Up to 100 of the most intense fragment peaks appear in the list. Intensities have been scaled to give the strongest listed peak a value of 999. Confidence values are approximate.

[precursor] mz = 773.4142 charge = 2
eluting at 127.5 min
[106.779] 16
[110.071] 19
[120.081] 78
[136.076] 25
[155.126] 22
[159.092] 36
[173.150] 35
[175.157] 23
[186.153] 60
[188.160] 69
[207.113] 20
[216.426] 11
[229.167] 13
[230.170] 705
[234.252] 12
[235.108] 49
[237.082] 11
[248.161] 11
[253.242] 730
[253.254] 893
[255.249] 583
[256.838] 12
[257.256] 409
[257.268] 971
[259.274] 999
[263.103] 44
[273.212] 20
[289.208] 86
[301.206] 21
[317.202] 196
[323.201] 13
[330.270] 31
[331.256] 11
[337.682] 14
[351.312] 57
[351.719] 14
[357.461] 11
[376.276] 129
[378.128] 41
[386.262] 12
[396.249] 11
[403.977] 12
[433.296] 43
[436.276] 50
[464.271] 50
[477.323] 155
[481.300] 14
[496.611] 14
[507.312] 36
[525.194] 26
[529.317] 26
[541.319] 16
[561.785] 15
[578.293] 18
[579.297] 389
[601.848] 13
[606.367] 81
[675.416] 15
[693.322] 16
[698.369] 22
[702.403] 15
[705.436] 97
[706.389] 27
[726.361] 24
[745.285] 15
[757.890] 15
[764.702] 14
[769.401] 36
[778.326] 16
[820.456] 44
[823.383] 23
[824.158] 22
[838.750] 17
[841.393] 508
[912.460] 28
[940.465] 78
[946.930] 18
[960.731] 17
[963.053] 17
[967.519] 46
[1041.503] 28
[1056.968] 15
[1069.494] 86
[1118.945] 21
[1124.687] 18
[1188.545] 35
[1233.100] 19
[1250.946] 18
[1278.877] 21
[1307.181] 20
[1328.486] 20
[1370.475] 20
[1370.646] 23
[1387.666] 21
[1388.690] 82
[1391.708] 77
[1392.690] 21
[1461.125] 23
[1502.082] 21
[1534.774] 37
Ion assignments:
230.170 intact tag
841.393 b(5)
579.297 b(3)
317.202 b(1)
477.323 y(2)
376.276 y(1)
705.436 y(4)
289.208 a(1)
1069.494 b(7)
606.367 y(3)
940.465 b(6)
120.081 Imm-F
464.271 b(2)
436.276 a(2)
967.519 y(6)
820.456 y(5)
378.128 internal DFD
1041.503 a(7)
912.460 a(6)
525.194 internal FDFD
726.361 b(4)
823.383 b(5)-H2O
698.369 a(4)
Putative peptide: (tmt)-SFDFDVETK(tmt) - almost certain
Molecular formula: C65[13C]8H110N12[15N]2O22 | Theoretical neutral mass: 1544.8128 Da | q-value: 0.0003 | Order not fixed by the main ion series: none

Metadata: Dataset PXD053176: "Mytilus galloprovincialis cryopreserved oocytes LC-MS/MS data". Sample species: Mytilus galloprovincialis. The sample: material: oocytes; multiplexed conditions: seawater control, DMSO 1.5 M, ethylene glycol 1.5 M, each cryoprotectant with flash freezing or monitored slow freezing; fraction: 4. Digestion was done with trypsin. These spectra were measured on LTQ Orbitrap Elite.